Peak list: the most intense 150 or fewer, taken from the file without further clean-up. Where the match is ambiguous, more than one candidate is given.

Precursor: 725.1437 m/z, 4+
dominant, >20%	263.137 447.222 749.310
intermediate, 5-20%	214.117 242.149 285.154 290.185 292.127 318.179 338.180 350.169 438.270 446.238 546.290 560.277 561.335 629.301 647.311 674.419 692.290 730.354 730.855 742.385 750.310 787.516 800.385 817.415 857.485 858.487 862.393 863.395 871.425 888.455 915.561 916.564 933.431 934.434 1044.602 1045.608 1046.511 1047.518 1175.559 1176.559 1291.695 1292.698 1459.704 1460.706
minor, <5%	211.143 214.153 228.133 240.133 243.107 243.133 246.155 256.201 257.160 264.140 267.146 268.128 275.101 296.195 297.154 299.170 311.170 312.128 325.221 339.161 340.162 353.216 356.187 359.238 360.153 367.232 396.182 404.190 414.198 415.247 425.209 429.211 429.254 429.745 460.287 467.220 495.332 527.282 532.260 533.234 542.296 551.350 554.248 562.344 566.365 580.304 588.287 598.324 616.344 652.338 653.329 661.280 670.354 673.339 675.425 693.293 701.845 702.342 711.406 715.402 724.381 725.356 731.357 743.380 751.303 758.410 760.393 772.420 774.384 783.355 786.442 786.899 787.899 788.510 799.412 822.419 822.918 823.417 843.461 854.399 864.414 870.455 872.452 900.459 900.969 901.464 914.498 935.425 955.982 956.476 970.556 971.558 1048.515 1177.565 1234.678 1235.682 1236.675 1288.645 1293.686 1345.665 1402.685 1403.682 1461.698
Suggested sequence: YQKPVVAAIQGVALGGGLELALGC(cam)H(cam)YR [probable]
Elemental formula: C130H209N37O36S
Explained intensity: 37%
Bonds covered: 21 of 26
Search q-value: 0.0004
Order taken from the database: Y1-Q2, K3-V5, G11-V12, Y26-R27
Peak assignments: {"228.133": "internal GVA", "242.149": "internal VAA", "275.101": "b2-NH3", "285.154": "internal QGV", "292.127": "b2", "296.195": "internal PVV", "299.170": "internal IQG", "325.221": "internal KPV", "338.180": "y2", "367.232": "internal PVVA", "438.270": "internal PVVAA", "467.220": "y7++", "532.260": "y3", "551.350": "internal PVVAAI", "588.287": "y9++", "598.324": "b5-H2O", "616.344": "b5", "673.339": "y11++", "692.290": "y4", "693.293": "y4 13C", "701.845": "y12++", "702.342": "y12++ 13C", "711.406": "b14-NH3++", "715.402": "b6", "730.354": "y13++", "730.855": "y13++ 13C", "731.357": "y13++ 13C2", "749.310": "y5", "750.310": "y5 13C", "786.442": "b7", "786.899": "y14++", "822.419": "y15++", "822.918": "y15++ 13C", "823.417": "y15++ 13C2", "857.485": "b8", "858.487": "b8 13C", "862.393": "y6", "863.395": "y6 13C", "900.459": "y17++", "900.969": "y17++ 13C", "901.464": "y17++ 13C2", "933.431": "y7", "934.434": "y7 13C", "955.982": "y18-NH3++", "956.476": "y18-NH3++ 13C", "970.556": "b9", "971.558": "b9 13C", "1046.511": "y8", "1047.518": "y8 13C", "1048.515": "y8 13C2", "1175.559": "y9", "1176.559": "y9 13C", "1177.565": "y9 13C2", "1288.645": "y10", "1345.665": "y11", "1402.685": "y12", "1403.682": "y12 13C", "1459.704": "y13", "1460.706": "y13 13C", "1461.698": "y13 13C2"}

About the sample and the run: Sample conditions: genotype: wild type. For digestion, trypsin was used. Precursor fragmentation: HCD.